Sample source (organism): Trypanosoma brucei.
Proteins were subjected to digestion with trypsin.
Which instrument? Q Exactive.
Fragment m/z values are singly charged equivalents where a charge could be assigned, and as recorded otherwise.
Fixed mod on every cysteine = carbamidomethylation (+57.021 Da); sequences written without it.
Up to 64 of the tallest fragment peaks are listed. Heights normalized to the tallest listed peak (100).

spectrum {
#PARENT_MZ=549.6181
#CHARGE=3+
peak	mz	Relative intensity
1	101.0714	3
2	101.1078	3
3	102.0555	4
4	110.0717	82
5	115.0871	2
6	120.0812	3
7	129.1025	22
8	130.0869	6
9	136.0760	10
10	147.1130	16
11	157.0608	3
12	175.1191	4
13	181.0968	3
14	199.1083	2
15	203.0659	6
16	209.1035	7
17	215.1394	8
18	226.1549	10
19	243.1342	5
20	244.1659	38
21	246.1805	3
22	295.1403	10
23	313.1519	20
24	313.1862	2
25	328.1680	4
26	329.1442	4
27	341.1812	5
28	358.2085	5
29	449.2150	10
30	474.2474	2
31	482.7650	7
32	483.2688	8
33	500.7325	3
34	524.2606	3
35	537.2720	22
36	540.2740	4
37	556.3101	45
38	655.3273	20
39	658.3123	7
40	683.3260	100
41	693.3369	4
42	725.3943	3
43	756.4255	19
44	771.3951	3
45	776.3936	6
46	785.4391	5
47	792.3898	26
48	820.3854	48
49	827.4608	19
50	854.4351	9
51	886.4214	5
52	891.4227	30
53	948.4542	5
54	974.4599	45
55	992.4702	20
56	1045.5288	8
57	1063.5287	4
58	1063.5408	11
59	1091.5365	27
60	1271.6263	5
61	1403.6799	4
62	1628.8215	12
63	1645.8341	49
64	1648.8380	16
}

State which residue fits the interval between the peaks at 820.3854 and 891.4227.
The residue matching the gap of 71.0373 is alanine (A), residue mass 71.0371.

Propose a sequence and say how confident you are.
(ac)-SYRPHHATVPTNPK, very high, 99%

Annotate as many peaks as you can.
y1 +K at 147.1130, y2 +P at 244.1659, y3 +N at 358.2085, y5 +PT at 556.3101, y7 +TV at 756.4255, y8 +A at 827.4608, y9++ +H at 482.7650, b3 +(ac)-SYR at 449.2150, b5 +PH at 683.3260, b6 +H at 820.3854, b7 +A at 891.4227, b8 +T at 992.4702, b9 +V at 1091.5365, b12 +PTN at 1403.6799, y1-H2O at 129.1025, y1-NH3 at 130.0869, y2-H2O at 226.1549, y3-NH3 at 341.1812, y9-NH3++ at 474.2474, b8-H2O at 974.4599, b9-H2O++ at 537.2720, b11-H2O at 1271.6263, b12-H2O++ at 693.3369, a1 at 102.0555, a5 at 655.3273, a6 at 792.3898, a9 at 1063.5408, internal PT-H2O at 181.0968, internal PT at 199.1083, internal HA at 209.1035, internal PTN-H2O at 295.1403, internal PTN at 313.1519, imm K at 101.1078, imm H at 110.0717, imm Y at 136.0760, y9++ M+1 at 483.2688

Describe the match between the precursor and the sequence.
theoretical_mz=549.6181; error=0.0 ppm.

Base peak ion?
The identity of the m/z 683.3260 peak is b5: the first 5 residues (SYRPH), charge 1+.

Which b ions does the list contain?
b3, b5, b6, b7, b8, b9 and b12.